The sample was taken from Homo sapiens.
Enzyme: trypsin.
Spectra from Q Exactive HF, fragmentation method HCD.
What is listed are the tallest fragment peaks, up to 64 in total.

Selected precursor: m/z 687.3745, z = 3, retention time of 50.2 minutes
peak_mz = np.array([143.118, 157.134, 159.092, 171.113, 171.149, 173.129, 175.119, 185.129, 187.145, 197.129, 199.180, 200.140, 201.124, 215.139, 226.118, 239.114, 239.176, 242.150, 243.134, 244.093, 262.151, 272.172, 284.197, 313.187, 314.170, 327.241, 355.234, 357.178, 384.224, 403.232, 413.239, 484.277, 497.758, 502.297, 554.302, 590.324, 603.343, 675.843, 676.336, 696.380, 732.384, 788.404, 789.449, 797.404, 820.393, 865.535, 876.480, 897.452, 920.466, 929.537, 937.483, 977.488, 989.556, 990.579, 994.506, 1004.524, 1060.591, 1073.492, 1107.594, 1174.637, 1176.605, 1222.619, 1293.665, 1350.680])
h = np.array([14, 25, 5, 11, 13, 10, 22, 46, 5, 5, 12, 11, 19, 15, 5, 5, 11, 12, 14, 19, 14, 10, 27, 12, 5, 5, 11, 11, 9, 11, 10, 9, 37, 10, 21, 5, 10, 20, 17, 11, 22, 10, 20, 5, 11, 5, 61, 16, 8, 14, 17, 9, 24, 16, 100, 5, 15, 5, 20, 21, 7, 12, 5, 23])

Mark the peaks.
  175.119 y1
  403.232 y3
  502.297 y4
  696.380 y5
  897.452 y7
  994.506 y8
  497.758 y8^2
  1107.594 y9
  554.302 y9^2
  1222.619 y10
  1293.665 y11
  1350.680 y12
  675.843 y12^2
  732.384 y13^2
  185.129 b2
  284.197 b3
  355.234 b4
  977.488 y8-17
  157.134 a2
  327.241 a4
  143.118 AV-28 internal
  171.113 AV internal
  215.139 LE-28 internal
  242.150 AVA internal
  243.134 LE internal
  244.093 GAD internal
  314.170 ALE internal
  357.178 IGAD internal
  413.239 VALE internal

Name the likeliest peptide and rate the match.
1. IAVALEIGADLPSNH(cam)VIDR	fairly confident

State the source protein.
Protein arginine N-methyltransferase 5 (PRMT5, O14744), residues 202 to 220.

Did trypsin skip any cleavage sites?
It has none.

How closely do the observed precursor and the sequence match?
Referenced to the computed m/z of 687.3760, the error is -2.2 ppm.